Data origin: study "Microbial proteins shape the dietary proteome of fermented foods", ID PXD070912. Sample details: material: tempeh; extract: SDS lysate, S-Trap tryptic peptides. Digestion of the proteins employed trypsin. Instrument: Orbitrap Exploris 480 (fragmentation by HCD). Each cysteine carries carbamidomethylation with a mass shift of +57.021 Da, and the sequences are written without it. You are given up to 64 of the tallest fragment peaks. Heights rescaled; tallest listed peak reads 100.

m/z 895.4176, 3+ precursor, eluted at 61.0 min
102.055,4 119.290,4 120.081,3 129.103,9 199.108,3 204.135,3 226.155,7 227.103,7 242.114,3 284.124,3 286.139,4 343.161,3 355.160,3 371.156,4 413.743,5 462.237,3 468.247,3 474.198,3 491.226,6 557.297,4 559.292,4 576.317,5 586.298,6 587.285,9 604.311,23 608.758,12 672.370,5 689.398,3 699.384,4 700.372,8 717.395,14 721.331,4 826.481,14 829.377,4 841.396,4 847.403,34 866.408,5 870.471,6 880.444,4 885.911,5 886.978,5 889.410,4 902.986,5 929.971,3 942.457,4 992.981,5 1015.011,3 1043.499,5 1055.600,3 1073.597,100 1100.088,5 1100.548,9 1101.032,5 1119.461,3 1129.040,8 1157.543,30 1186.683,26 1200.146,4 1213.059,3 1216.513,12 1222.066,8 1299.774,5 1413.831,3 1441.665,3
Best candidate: SGPEGGNTTLLSEPKPPPCRDLDSC
Posterior probability: 0.99
Mods: only the fixed ones | Formula: C110H178N32O42S2 | Monoisotopic mass: 2683.2218 Da | Matched intensity: 33% | Backbone bonds with an ion: 14 of 24 | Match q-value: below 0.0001 | Precursor neutral mass: 2683.231 Da
Peak annotations:
102.055,4(E immonium) 119.290,4(?) 120.081,3(?) 129.103,9(?) 199.108,3(?) 204.135,3(?) 226.155,7(?) 227.103,7(?) 242.114,3(b3) 284.124,3(int GPE) 286.139,4(?) 343.161,3(a4) 355.160,3(?) 371.156,4(b4) 413.743,5(?) 462.237,3(?) 468.247,3(?) 474.198,3(?) 491.226,6(?) 557.297,4(?) 559.292,4(?) 576.317,5(?) 586.298,6(?) 587.285,9(?) 604.311,23(?) 608.758,12(y10^2+) 672.370,5(?) 689.398,3(?) 699.384,4(?) 700.372,8(?) 717.395,14(?) 721.331,4(y12^2+) 826.481,14(?) 829.377,4(y14^2+) 841.396,4(?) 847.403,34(y23^3+) 866.408,5(y24^3+) 870.471,6(?) 880.444,4(b18^2+) 885.911,5(y15^2+) 886.978,5(?) 889.410,4(p-18^3+) 902.986,5(?) 929.971,3(?) 942.457,4(y16^2+) 992.981,5(y17^2+) 1015.011,3(?) 1043.499,5(y18^2+) 1055.600,3(?) 1073.597,100(?) 1100.088,5(?) 1100.548,9(?) 1101.032,5(?) 1119.461,3(y9) 1129.040,8(y20^2+) 1157.543,30(y21^2+) 1186.683,26(?) 1200.146,4(?) 1213.059,3(y22-18^2+) 1216.513,12(y10) 1222.066,8(y22^2+) 1299.774,5(?) 1413.831,3(?) 1441.665,3(y12)
Probable second peptide in the scan: AASFNIIPSSTGAAKAVGK/2 at m/z 895.50, with 204.135 [y2], 491.226 [b5], 604.311 [b6], 717.395 [b7], 1073.597 [y12], 1186.683 [y13]